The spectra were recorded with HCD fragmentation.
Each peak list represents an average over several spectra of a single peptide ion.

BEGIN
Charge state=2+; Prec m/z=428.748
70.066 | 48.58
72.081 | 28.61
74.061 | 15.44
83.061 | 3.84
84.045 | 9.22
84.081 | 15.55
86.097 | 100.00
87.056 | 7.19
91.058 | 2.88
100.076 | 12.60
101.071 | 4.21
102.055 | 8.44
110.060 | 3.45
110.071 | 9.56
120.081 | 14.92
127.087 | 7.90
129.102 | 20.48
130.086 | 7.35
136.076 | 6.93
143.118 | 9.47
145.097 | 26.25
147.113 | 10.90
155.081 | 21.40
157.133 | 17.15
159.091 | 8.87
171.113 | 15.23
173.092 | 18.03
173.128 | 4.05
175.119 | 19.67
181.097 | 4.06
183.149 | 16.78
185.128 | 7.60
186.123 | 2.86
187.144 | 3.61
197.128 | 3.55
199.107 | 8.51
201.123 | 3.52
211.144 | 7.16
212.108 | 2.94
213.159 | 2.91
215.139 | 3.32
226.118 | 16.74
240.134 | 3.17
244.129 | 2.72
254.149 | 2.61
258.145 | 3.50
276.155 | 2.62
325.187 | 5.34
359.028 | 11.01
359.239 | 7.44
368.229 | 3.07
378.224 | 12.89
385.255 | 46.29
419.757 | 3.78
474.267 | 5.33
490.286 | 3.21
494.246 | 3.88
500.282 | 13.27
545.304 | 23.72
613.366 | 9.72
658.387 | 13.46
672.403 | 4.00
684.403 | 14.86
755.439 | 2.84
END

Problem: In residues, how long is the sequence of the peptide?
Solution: 8 amino acid residues.

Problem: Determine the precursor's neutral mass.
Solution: 855.481 Da, found by subtracting 1.00728 from the m/z and multiplying the difference by 2.

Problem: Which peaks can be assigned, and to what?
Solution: 175.119 -> y_1 | 385.255 -> y_3 | 500.282 -> y_4 | 613.366 -> y_5 | 684.403 -> y_6 | 173.092 -> b_2 | 244.129 -> b_3 | 368.229 -> y_3-NH3 | 155.081 -> b_2-H2O | 226.118 -> b_3-H2O | 145.097 -> a_2 | 157.133 -> internal AI-CO | 183.149 -> internal PL-CO | 185.128 -> internal AI | 211.144 -> internal PL | 70.066 -> immonium P | 74.061 -> immonium T | 86.097 -> immonium L/I

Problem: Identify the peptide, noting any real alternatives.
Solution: ATAIDPLR, 99%

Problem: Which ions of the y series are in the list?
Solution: y1, y3, y4, y5 and y6.

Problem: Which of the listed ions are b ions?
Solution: b2 and b3.

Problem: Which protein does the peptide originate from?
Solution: Uncharacterized lipoprotein YgeR (ygeR, Q46798), residues 233 to 240.

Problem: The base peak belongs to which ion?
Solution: mz=86.097; ion=immonium L/I; description=the immonium ion of leucine or isoleucine